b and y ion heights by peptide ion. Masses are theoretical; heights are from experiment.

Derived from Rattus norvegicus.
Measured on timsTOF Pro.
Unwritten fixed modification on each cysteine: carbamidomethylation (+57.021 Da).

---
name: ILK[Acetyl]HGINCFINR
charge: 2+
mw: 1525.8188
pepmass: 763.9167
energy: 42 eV
ms2:
- [993.493, 100, "y8"]
- [397.281, 78, "b3"]
- [823.388, 67, "y6"]
- [1130.552, 56, "y9"]
- [402.246, 41, "y3"]
- [534.340, 39, "b4"]
- [704.445, 35, "b6"]
- [289.162, 34, "y2"]
- [709.345, 31, "y5"]
- [818.488, 30, "b7"]
- [549.314, 24, "y4"]
- [936.472, 21, "y7"]
- [1238.671, 21, "b10"]
- [1413.742, 19, "y11"]
- [1125.587, 17, "b9"]
- [591.361, 12, "b5"]
- [1300.658, 11, "y10"]

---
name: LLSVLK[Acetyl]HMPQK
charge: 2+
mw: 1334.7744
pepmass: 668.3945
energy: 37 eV
ms2:
- [314.207, 100, "b3"]
- [372.224, 72, "y3"]
- [227.175, 50, "b2"]
- [923.513, 48, "y7"]
- [413.276, 46, "b4"]
- [503.265, 46, "y4"]
- [964.565, 44, "b8"]
- [526.360, 27, "b5"]
- [696.465, 27, "b6"]
- [1022.582, 25, "y8"]
- [1189.676, 24, "b10"]
- [1109.614, 23, "y9"]
- [810.429, 22, "y6"]
- [640.324, 10, "y5"]
- [833.524, 5, "b7"]

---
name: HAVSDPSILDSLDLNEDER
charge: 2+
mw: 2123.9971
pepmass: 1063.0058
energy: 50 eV
ms2:
- [304.162, 100, "y2"]
- [775.358, 82, "y6"]
- [1318.612, 72, "y11"]
- [308.172, 70, "b3"]
- [510.231, 53, "b5"]
- [209.103, 48, "b2"]
- [395.204, 41, "b4"]
- [807.400, 39, "b8"]
- [1205.528, 31, "y10"]
- [890.385, 27, "y7"]
- [1035.510, 22, "b10"]
- [1090.501, 22, "y9"]
- [1615.781, 9, "y14"]

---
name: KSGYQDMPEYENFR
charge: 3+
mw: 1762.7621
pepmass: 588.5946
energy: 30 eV
ms2:
- [679.305, 100, "b6"]
- [477.719, 98, "y7^2+"]
- [954.432, 76, "y7"]
- [565.273, 74, "y4"]
- [810.345, 69, "b7"]
- [543.240, 63, "y8^2+"]
- [340.156, 55, "b6^2+"]
- [857.379, 53, "y6"]
- [728.336, 52, "y5"]
- [1036.440, 50, "b9"]
- [436.230, 48, "y3"]
- [600.753, 45, "y9^2+"]
- [436.219, 25, "b4"]
- [1200.499, 24, "y9"]

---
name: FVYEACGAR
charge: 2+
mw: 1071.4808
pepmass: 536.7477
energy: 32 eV
ms2:
- [826.351, 100, "y7"]
- [534.245, 67, "y5"]
- [827.339, 59, "b7"]
- [303.178, 57, "y3"]
- [410.207, 45, "b3"]
- [463.208, 36, "y4"]
- [663.288, 34, "y6"]
- [925.420, 12, "y8"]

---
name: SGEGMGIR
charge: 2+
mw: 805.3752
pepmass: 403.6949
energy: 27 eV
ms2:
- [533.286, 100, "y5"]
- [662.329, 58, "y6"]
- [719.350, 35, "y7"]
- [345.224, 30, "y3"]
- [476.265, 19, "y4"]
- [331.125, 8, "b4"]
- [274.103, 5, "b3"]
- [288.203, 5, "y2"]
- [462.165, 2, "b5"]

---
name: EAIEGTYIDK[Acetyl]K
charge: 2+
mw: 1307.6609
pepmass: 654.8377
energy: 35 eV
ms2:
- [708.393, 100, "y5"]
- [317.218, 86, "y2"]
- [866.462, 56, "y7"]
- [443.214, 54, "b4"]
- [995.504, 49, "y8"]
- [545.329, 42, "y4"]
- [432.245, 40, "y3"]
- [314.171, 40, "b3"]
- [1179.626, 27, "y10"]
- [1108.589, 25, "y9"]
- [601.283, 24, "b6"]
- [809.440, 22, "y6"]
- [1162.563, 18, "b10"]
- [500.235, 16, "b5"]
- [877.430, 15, "b8"]
- [992.457, 13, "b9"]
- [764.346, 7, "b7"]

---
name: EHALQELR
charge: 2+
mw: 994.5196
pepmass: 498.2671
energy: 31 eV
ms2:
- [267.109, 100, "b2"]
- [288.203, 47, "y2"]
- [821.415, 37, "b7"]
- [545.304, 27, "y4"]
- [729.425, 27, "y6"]
- [708.331, 26, "b6"]
- [658.388, 20, "y5"]
- [417.246, 13, "y3"]

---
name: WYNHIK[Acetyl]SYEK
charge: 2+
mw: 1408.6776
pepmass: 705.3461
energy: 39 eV
ms2:
- [350.150, 100, "b2"]
- [526.251, 96, "y4"]
- [714.336, 89, "b5"]
- [276.155, 82, "y2"]
- [696.356, 68, "y5"]
- [439.219, 62, "y3"]
- [464.193, 59, "b3"]
- [601.252, 59, "b4"]
- [809.440, 54, "y6"]
- [884.441, 47, "b6"]
- [1060.542, 46, "y8"]
- [1223.605, 45, "y9"]
- [971.473, 42, "b7"]
- [1263.579, 42, "b9"]
- [946.499, 36, "y7"]
- [1134.537, 32, "b8"]

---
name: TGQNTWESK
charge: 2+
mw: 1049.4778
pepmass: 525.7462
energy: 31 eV
ms2:
- [892.416, 100, "y7"]
- [764.357, 98, "y6"]
- [650.314, 91, "y5"]
- [549.267, 68, "y4"]
- [688.305, 67, "b6"]
- [949.437, 67, "y8"]

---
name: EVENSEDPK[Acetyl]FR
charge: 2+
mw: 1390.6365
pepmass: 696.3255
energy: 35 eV
ms2:
- [589.346, 100, "y4"]
- [704.373, 59, "y5"]
- [920.447, 29, "y7"]
- [833.415, 26, "y6"]
- [472.204, 22, "b4"]
- [1034.490, 21, "y8"]
- [322.187, 20, "y2"]
- [492.293, 20, "y3"]
- [1163.533, 17, "y9"]
- [358.161, 16, "b3"]
- [559.236, 12, "b5"]
- [803.305, 12, "b7"]

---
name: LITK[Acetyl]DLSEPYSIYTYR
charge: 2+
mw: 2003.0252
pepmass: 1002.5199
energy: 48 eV
ms2:
- [613.356, 100, "b5"]
- [1062.526, 86, "y8"]
- [602.293, 61, "y4"]
- [813.472, 46, "b7"]
- [942.514, 46, "b8"]
- [726.440, 37, "b6"]
- [1191.568, 33, "y9"]
- [338.182, 26, "y2"]
- [802.409, 25, "y6"]
- [498.329, 23, "b4"]
- [715.377, 20, "y5"]
- [439.230, 19, "y3"]
- [227.175, 18, "b2"]
- [1506.711, 16, "y12"]
- [328.223, 16, "b3"]
- [1278.600, 16, "y10"]
- [1391.684, 15, "y11"]
- [965.473, 14, "y7"]
- [1289.662, 8, "b11"]
- [1565.810, 7, "b13"]
- [1039.567, 6, "b9"]

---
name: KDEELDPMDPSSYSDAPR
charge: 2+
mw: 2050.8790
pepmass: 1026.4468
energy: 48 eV
ms2:
- [979.448, 100, "y9"]
- [502.214, 93, "b4"]
- [1322.568, 73, "y12"]
- [730.325, 69, "b6"]
- [615.298, 52, "b5"]
- [958.419, 47, "b8"]
- [1225.515, 28, "y11"]
- [1679.722, 26, "y15"]

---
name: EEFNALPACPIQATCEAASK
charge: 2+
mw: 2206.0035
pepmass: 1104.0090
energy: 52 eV
ms2:
- [704.325, 100, "b6"]
- [591.241, 99, "b5"]
- [965.436, 68, "y9"]
- [520.204, 64, "b4"]
- [837.377, 60, "y8"]
- [1032.446, 56, "b9"]
- [1175.573, 56, "y11"]
- [665.292, 55, "y6"]
- [872.415, 51, "b8"]
- [1129.498, 29, "b10"]
- [1406.640, 23, "y13"]
- [1503.693, 13, "y14"]